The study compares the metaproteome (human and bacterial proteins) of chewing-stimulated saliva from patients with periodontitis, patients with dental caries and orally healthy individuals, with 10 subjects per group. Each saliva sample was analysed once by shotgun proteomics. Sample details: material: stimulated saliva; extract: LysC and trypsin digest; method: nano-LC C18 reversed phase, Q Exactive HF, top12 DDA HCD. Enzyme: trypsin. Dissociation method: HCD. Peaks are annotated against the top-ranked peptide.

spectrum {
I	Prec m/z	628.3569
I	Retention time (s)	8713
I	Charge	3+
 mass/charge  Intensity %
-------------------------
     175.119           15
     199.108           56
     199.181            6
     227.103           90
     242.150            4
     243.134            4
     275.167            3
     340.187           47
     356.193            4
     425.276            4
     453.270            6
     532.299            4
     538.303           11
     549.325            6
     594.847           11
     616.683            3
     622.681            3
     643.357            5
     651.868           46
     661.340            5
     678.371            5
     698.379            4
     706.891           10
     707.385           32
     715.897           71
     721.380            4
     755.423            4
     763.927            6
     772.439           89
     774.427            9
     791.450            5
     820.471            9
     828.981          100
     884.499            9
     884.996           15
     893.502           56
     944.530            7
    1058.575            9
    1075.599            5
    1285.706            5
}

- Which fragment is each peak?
  m/z 828.981: y14++
m/z 227.103: b2
m/z 772.439: y13++
m/z 715.897: y12++
m/z 893.502: y15++
m/z 199.108: a2
m/z 340.187: b3
m/z 651.868: y11++
m/z 707.385: y12-NH3++
m/z 884.996: y15-NH3++
m/z 175.119: y1
m/z 538.303: y9++
m/z 594.847: y10++
m/z 706.891: y12-H2O++
m/z 820.471: y14-NH3++
m/z 1058.575: y9-NH3
m/z 884.499: y15-H2O++
m/z 774.427: y6-NH3
m/z 944.530: y8-NH3
m/z 549.325: y4
m/z 453.270: b4
m/z 763.927: y13-NH3++
m/z 678.371: y5
m/z 1285.706: y11-NH3
m/z 1075.599: y9
m/z 643.357: y11-NH3++
m/z 661.340: y5-NH3
m/z 791.450: y6
m/z 242.150: int(LQ)
m/z 425.276: a4
m/z 243.134: int(Q[+0.9840]L)
m/z 356.193: int(LQN)
m/z 532.299: y4-NH3
m/z 622.681: precursor-NH3+++
m/z 275.167: y4++

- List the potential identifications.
  #1 PQ[+0.9840]LLQNINGIIEAFRR | 99%